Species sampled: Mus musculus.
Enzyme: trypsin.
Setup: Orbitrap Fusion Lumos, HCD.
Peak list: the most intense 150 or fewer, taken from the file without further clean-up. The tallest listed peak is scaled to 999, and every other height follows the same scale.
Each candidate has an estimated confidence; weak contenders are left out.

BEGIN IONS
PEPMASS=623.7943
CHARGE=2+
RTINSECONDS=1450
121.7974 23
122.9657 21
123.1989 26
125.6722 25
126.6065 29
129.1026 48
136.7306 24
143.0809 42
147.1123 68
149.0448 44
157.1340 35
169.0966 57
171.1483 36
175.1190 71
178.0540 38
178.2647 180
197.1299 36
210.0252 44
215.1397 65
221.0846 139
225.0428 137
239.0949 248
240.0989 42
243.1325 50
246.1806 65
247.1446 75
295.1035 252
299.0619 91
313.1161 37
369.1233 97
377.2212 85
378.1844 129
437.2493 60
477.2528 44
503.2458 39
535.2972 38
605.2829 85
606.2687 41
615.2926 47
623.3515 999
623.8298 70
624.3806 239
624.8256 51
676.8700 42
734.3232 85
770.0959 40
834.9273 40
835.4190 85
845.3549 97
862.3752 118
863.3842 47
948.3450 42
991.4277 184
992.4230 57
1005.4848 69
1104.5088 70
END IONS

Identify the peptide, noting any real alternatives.
1. AALEQEAEEEK (secure, 99%)

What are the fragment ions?
129.1026 is y1-18, 143.0809 is b2, 147.1123 is y1, 605.2829 is y5, 615.2926 is prec-17^2, 734.3232 is y6, 845.3549 is y7-17, 862.3752 is y7, 863.3842 is y7 13C, 991.4277 is y8, 992.4230 is y8 13C, 1104.5088 is y9

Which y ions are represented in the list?
y1, y5, y6, y7, y8 and y9.

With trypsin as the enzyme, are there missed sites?
Count: 0.

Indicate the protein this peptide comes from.
Calmegin (Clgn, P52194), residues 517 to 527.